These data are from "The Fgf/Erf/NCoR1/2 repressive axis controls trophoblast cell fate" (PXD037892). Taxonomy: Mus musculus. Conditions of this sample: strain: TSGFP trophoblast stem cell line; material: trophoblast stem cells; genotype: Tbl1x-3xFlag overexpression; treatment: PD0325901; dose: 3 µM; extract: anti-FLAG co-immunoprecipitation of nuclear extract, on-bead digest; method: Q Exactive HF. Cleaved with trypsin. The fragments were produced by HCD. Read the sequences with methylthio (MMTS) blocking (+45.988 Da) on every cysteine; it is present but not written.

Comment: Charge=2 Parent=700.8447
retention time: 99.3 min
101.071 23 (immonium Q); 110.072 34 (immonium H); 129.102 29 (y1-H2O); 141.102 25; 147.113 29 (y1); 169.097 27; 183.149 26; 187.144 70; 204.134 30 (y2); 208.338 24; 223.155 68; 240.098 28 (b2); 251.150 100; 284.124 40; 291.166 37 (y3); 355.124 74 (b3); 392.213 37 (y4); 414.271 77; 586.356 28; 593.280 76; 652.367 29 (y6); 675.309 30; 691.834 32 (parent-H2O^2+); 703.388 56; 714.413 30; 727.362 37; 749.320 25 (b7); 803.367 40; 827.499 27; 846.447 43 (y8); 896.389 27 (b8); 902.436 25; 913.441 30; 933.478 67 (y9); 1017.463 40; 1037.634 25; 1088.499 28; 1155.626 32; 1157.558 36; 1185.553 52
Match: [-17.0265]-QQDLSGHFLTSGK, 0.99
Chemical formula: C61H93N17O21 | Calculated monoisotopic mass: 1399.6732 Da | Error: +1.2 ppm | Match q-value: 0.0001 | From protein: Inactive tyrosine-protein kinase PRAG1 (Prag1, Q571I4) | Residues: 355-367
Apparently also in the isolation window: TLPADVQSYYSR (2+, m/z 700.35): y5 675.309, y6 803.367, y7 902.436, y8 1017.463, y9 1088.499, y10 1185.553